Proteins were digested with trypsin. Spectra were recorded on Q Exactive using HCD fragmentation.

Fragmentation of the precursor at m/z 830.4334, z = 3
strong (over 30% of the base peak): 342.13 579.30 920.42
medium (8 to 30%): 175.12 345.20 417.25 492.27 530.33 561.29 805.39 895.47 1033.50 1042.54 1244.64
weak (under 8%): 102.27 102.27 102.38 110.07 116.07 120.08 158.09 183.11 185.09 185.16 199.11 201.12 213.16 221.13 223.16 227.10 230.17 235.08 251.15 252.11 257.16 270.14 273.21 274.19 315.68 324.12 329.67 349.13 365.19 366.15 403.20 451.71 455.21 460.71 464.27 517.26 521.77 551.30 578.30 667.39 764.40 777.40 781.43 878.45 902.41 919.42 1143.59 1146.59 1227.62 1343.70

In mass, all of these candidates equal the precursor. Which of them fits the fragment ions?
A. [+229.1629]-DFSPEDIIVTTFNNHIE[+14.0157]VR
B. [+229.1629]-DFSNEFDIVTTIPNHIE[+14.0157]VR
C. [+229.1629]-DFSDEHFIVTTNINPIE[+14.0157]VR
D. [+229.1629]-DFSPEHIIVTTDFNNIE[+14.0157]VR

[+229.1629]-DFSPEDIIVTTFNNHIE[+14.0157]VR, candidate A.

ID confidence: 90%
Identified fragments:
  110.07 immonium H
  120.08 immonium F
  158.09 y1-NH3
  175.12 y1
  183.11 internal-VT-H2O
  185.09 internal-SP
  185.16 internal-IV-CO
  199.11 internal-PE-CO
  201.12 internal-VT
  213.16 internal-IV
  223.16 internal-HI-CO
  227.10 internal-PE
  230.17 whole tag
  251.15 internal-HI
  252.11 internal-NH
  257.16 y2-NH3
  274.19 y2
  324.12 internal-PED-H2O
  342.13 internal-PED
  345.20 b1
  365.19 internal-NHI
  366.15 internal-NNH
  417.25 y3
  455.21 internal-PEDI
  464.27 a2
  492.27 b2
  521.77 y8(2+)
  530.33 y4
  551.30 a3
  561.29 b3-H2O
  579.30 b3
  667.39 y5
  764.40 y6-NH3
  777.40 a5
  781.43 y6
  805.39 b5
  878.45 y7-NH3
  895.47 y7
  902.41 b6-H2O
  920.42 b6
  1033.50 b7
  1042.54 y8
  1143.59 y9
  1146.59 b8
  1227.62 y10-NH3
  1244.64 y10
  1343.70 y11